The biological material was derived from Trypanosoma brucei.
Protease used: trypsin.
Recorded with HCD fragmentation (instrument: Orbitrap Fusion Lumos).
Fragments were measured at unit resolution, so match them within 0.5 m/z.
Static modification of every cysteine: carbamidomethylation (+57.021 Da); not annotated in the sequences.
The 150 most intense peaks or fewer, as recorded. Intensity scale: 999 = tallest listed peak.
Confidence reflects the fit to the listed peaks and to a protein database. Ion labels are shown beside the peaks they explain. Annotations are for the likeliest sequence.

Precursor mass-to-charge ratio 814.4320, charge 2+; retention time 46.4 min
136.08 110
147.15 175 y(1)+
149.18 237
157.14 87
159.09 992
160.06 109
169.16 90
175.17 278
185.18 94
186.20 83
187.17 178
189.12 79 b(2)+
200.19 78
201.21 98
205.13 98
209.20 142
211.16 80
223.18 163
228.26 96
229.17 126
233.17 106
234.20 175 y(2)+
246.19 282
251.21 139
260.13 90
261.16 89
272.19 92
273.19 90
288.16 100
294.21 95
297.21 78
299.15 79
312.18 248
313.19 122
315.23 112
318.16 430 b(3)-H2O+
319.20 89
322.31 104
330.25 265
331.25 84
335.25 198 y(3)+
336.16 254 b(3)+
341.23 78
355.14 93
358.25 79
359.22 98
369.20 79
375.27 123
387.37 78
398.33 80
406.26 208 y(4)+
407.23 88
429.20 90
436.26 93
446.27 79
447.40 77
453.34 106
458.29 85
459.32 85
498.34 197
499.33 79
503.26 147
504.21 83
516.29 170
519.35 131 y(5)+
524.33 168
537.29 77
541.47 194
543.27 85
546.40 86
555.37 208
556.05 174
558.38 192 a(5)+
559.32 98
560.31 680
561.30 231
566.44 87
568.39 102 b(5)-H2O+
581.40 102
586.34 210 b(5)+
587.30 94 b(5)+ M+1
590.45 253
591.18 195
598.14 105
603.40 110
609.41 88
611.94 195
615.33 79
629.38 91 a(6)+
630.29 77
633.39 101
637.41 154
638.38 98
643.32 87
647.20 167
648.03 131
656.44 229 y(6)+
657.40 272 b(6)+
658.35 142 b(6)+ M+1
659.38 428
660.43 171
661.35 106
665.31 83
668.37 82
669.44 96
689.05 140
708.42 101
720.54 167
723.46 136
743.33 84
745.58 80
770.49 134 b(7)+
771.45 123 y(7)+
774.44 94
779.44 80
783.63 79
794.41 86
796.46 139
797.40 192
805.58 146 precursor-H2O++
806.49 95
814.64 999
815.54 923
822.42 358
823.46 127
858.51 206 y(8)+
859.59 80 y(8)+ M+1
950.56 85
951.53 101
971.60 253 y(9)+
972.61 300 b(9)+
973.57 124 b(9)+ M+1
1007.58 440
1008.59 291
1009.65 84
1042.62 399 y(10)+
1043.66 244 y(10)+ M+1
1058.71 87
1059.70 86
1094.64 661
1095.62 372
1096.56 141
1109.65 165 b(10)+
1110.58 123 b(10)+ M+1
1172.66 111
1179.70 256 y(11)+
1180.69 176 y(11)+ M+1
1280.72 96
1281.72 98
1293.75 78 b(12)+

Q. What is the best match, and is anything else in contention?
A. STFLHALSDHLATSK (near certain)